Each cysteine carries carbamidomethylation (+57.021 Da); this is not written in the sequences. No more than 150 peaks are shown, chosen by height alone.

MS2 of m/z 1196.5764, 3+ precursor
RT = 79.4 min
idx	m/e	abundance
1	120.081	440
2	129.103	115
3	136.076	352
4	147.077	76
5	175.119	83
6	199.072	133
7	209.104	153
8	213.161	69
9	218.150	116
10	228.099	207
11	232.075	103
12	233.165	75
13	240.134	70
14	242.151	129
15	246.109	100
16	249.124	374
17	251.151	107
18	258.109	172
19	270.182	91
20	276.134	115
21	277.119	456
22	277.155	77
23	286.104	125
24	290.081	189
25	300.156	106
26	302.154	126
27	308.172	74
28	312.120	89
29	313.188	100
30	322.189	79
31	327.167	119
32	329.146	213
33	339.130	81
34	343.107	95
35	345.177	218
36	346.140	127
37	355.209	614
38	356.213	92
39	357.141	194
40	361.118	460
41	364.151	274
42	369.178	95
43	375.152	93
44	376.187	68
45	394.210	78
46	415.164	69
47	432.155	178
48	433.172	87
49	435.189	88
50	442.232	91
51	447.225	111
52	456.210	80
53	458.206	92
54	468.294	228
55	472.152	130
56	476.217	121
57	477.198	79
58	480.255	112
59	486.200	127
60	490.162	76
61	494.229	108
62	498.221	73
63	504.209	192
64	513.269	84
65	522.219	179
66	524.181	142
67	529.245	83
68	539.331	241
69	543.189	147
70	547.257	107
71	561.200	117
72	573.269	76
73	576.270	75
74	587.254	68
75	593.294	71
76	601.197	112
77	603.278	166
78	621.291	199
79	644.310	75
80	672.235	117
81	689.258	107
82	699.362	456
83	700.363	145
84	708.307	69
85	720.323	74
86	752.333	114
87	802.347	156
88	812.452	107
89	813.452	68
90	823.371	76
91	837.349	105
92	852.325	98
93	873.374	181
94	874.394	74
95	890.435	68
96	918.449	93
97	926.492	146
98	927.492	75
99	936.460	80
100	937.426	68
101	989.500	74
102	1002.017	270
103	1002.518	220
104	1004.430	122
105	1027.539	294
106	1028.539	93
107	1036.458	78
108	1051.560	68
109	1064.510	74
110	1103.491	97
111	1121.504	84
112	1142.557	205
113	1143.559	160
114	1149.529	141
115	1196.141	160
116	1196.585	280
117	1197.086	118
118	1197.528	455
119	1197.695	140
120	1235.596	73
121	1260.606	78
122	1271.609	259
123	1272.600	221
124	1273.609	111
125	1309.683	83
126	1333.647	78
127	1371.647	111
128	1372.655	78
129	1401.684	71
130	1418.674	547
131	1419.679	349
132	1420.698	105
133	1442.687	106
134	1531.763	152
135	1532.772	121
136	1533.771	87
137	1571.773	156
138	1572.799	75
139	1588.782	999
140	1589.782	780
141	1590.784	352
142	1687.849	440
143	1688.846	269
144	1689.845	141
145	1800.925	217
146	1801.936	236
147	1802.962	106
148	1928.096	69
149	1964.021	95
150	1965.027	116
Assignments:
Imm-F: 120.08
y1-H2O: 129.10
Imm-Y: 136.08
internal-HA: 209.10
internal-LV: 213.16
y2: 218.15
internal-SSA-H2O: 228.10
internal-AC: 232.08
internal-LQ: 242.15
internal-SSA: 246.11
a2: 249.12
internal-IH: 251.15
internal-QE: 258.11
internal-LVG: 270.18
b2: 277.12
internal-YL: 277.16
internal-CE: 290.08
internal-AVM: 302.15
internal-ALQ: 313.19
internal-AIH: 322.19
internal-QEA: 329.15
internal-EAC-H2O: 343.11
internal-SSAV: 345.18
b3-H2O: 346.14
y3: 355.21
y3 isotope: 356.21
internal-EAC: 361.12
b3: 364.15
internal-Q[Deamidated]SSA: 375.15
internal-ACEA: 432.16
b4-H2O: 433.17
internal-ALQE: 442.23
internal-GLFE: 447.23
y4: 468.29
internal-EACE: 490.16
a5: 494.23
b5-H2O: 504.21
b5: 522.22
internal-CEAY: 524.18
y5: 539.33
a6: 593.29
b6-H2O: 603.28
b6: 621.29
y6: 699.36
y6 isotope: 700.36
b7: 752.33
y7: 812.45
y7 isotope: 813.45
b8: 823.37
b9-H2O: 918.45
y8: 926.49
y8 isotope: 927.49
b9: 936.46
y9: 1027.54
y9 isotope: 1028.54
b10: 1064.51
y10: 1142.56
y10 isotope: 1143.56
y11: 1271.61
y12: 1418.67
y12 isotope: 1419.68
y13: 1531.76
y13 isotope: 1532.77
y13 2nd isotope: 1533.77
y14: 1588.78
y14 isotope: 1589.78
y14 2nd isotope: 1590.78
y15: 1687.85
y15 isotope: 1688.85
y15 2nd isotope: 1689.85
y16: 1800.93
y16 isotope: 1801.94
Proposed peptide: FQ[Deamidated]SSAVMALQEACEAYLVGLFEDTNLCAIHAK (confidence 99%)
Modified residues: deamidation on Q2
Molecular formula: C157H243N39O51S3
Calculated monoisotopic mass: 3586.6782 Da
Error: +8.1 ppm
Intensity explained: 63%
Source protein: Histone H3.1 (H3C1, P68431)
Residues: 85-116
Stretches of unproven order: F1-Q2, S4-A5, E11-Y16, A31-K32

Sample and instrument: Organism: Homo sapiens. The protease used was trypsin. Fragmentation: HCD.